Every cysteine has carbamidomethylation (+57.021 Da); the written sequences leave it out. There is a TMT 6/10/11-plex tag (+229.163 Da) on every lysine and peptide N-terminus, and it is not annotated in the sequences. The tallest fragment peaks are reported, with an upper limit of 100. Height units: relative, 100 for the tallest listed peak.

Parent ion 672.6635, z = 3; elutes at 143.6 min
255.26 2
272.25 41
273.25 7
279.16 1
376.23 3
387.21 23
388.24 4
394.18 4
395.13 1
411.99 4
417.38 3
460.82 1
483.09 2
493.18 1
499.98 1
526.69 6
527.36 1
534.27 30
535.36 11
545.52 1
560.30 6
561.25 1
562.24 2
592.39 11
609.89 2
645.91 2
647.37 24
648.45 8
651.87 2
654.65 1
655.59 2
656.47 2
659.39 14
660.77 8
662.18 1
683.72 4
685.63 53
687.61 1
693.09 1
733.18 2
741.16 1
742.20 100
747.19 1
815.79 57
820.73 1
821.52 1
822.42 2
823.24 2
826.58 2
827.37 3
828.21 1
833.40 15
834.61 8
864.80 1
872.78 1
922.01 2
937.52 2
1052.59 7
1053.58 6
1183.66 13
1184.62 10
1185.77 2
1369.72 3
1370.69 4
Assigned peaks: [(272.25, "y2"), (387.21, "y3"), (534.27, "y4"), (647.37, "y5"), (833.40, "y6"), (417.38, "y6^2"), (560.30, "b4"), (659.39, "b5"), (822.42, "b6"), (937.52, "b7"), (1052.59, "b8"), (526.69, "b8^2"), (1183.66, "b9"), (592.39, "b9^2"), (1369.72, "b10"), (685.63, "b10^2"), (742.20, "b11^2"), (815.79, "b12^2"), (388.24, "y3 iso1"), (535.36, "y4 iso1"), (561.25, "b4 iso1"), (648.45, "y5 iso1"), (1053.58, "b8 iso1"), (1184.62, "b9 iso1")]
Assignment: GSSVVYDDMWIFDPR [99%]
Mods: only the fixed ones | Calculated mass: 2014.9662 Da | Matched intensity: 83% | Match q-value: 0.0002 | Measured neutral mass: 2014.969 Da

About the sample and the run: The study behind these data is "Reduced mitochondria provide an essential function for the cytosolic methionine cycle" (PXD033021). The material is from Paratrimastix pyriformis. Proteolytic enzyme: trypsin. Data were collected with CID fragmentation on Orbitrap Fusion. The fragment scans are low resolution (about ±0.5 m/z).